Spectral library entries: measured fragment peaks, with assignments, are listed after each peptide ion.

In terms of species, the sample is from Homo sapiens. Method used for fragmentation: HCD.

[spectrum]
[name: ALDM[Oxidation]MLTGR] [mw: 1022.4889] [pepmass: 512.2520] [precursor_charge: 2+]
120.081(46)
129.102(102)
130.086(57)
136.076(68)
147.113(49)
157.134(761) (a2+)
158.093(44) (y1-NH3+)
175.119(130) (y1+)
182.045(68)
185.129(204) (b2+)
199.072(44)
229.118(79) (internal LD)
232.141(113) (y2+)
237.135(104)
251.150(51)
263.070(173) (internal DM[Oxidation])
271.177(48)
280.141(148)
294.157(60)
300.156(222) (b3+)
316.162(58) (y3-NH3+)
328.198(116)
330.678(50)
333.189(324) (y3+)
356.194(57)
369.233(51)
376.154(53) (internal LDM[Oxidation])
379.187(46)
380.213(55)
388.192(83)
394.110(63) (internal DM[Oxidation]M)
444.735(49)
446.272(430) (y4+)
480.250(50) (p-CH4SO++)
577.314(487) (y5+)
660.351(339) (y6-CH4SO+)
724.349(159) (y6+)
757.369(62)
775.378(1000) (y7-CH4SO+)
839.376(366) (y7+)
Estimated probability: 98%

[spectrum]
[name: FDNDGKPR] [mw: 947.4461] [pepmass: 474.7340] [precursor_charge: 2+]
120.082(1000) (immonium F)
129.103(70)
158.093(21) (y1-NH3+)
175.120(93) (y1+)
191.119(52)
217.099(192)
230.078(81) (internal DN)
235.109(284) (a2+)
255.146(66) (y2-NH3+)
263.104(246) (b2+)
272.173(532) (y2+)
286.663(52) (y5++)
334.681(40) (y6-H2O++)
335.172(50) (y6-NH3++)
343.684(282) (y6++)
377.148(25) (b3+)
386.972(44)
392.689(24) (y7-NH3++)
400.270(60) (y3+)
401.197(254) (y7++)
440.266(21) (y4-NH3+)
457.225(21)
457.290(616) (y4+)
464.962(17)
465.725(56) (p-H2O++)
466.219(55) (p-NH3++)
466.725(60) (p-NH3++ iso1)
492.175(44) (b4+)
519.222(16)
531.189(18) (b5-H2O+)
555.298(18)
572.318(256) (y5+)
652.303(17)
669.336(164) (y6-NH3+)
686.362(540) (y6+)
766.356(24)
783.382(42) (y7-H2O+)
784.365(150) (y7-NH3+)
801.388(375) (y7+)
812.355(74)
Estimated probability: 99%

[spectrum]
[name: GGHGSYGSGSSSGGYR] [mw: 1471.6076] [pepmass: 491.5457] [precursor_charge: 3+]
102.055(159)
110.071(402) (immonium H)
117.066(111) (internal GS-CO)
129.066(149)
129.102(288)
136.075(795) (immonium Y)
137.116(417)
145.060(181) (internal GS)
147.076(155) (internal SS-CO)
147.113(111)
157.061(142) (internal SS-H2O)
158.092(127) (y1-NH3+)
175.070(149) (internal SS)
175.119(369) (y1+)
195.087(104) (internal GH)
205.068(141)
214.081(159)
234.098(126) (b3-H2O+)
252.108(200) (b3+)
261.086(172)
309.129(152) (b4+)
321.155(108) (y2-NH3+)
339.150(115)
395.205(203) (y3+)
396.160(169) (b5+)
452.225(1000) (y4+)
539.256(938) (y5+)
559.223(117) (b6+)
588.254(107) (a7+)
616.242(177) (b7+)
626.286(718) (y6+)
677.302(132)
685.265(147) (b8-H2O+)
703.282(134) (b8+)
713.315(260) (y7+)
722.323(208)
742.278(111) (b9-H2O+)
760.298(174) (b9+)
770.338(151) (y8+)
784.360(159)
Estimated probability: 99%

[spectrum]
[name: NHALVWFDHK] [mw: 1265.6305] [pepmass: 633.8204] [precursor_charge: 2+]
102.055(99)
110.071(784) (immonium H)
120.080(128) (immonium F)
129.102(426) (y1-H2O+)
130.086(243) (y1-NH3+)
136.075(201)
143.118(141)
147.112(403) (y1+)
156.076(131)
159.091(105) (immonium W)
166.086(130)
171.112(121)
182.128(245)
183.112(336)
187.143(176)
200.139(446)
201.123(100)
209.103(102) (internal HA)
210.123(164)
224.114(125) (a2+)
228.134(161)
229.117(125)
235.082(715) (b2-NH3+)
252.108(1000) (b2+)
260.196(155)
266.160(251) (y2-H2O+)
284.171(515) (y2+)
306.118(213) (b3-NH3+)
323.145(469) (b3+)
419.204(102) (b4-NH3+)
436.230(189) (b4+)
535.299(117) (b5+)
732.340(179) (y5+)
809.436(178)
831.411(139) (y6+)
888.407(114)
938.480(136)
944.497(178) (y7+)
1015.533(264) (y8+)
1037.548(162)
Estimated probability: 99%